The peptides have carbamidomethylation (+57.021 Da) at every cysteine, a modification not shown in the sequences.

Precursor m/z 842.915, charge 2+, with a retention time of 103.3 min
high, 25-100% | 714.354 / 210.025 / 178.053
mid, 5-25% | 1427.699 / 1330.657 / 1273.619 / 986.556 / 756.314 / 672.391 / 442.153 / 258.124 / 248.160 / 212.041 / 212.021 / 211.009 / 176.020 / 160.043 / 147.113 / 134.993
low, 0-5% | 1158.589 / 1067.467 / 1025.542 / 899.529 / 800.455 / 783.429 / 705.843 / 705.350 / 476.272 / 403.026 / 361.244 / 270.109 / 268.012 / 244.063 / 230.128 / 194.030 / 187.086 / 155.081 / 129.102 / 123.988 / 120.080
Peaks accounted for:
y1	147.113
y2	248.160
y3	361.244
y4	476.272
y6	672.391
y7	800.455
y8	899.529
y9	986.556
y11	1158.589
y12	1273.619
y13	1330.657
y14	1427.699
y14++	714.354
b2	258.124
y1-H2O	129.102
y7-NH3	783.429
y14-H2O++	705.350
y14-NH3++	705.843
a2	230.128
int. PGN[Deamidated]	270.109
int. PGN[Deamidated]GD	442.153
Peptide: AWPGN[Deamidated]GDSVQPVDITK (near certain, 98%)
Chemical formula: C74H113N19O26
Theoretical neutral mass: 1683.8104 Da
Intensity explained: 39%
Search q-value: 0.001
Neutral mass: 1683.815 Da

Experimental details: Derived from Drosophila melanogaster. Sample conditions: material: whole adult flies; extract: anti-GFP immunoprecipitate. Digestion: trypsin. Data acquired on Q Exactive.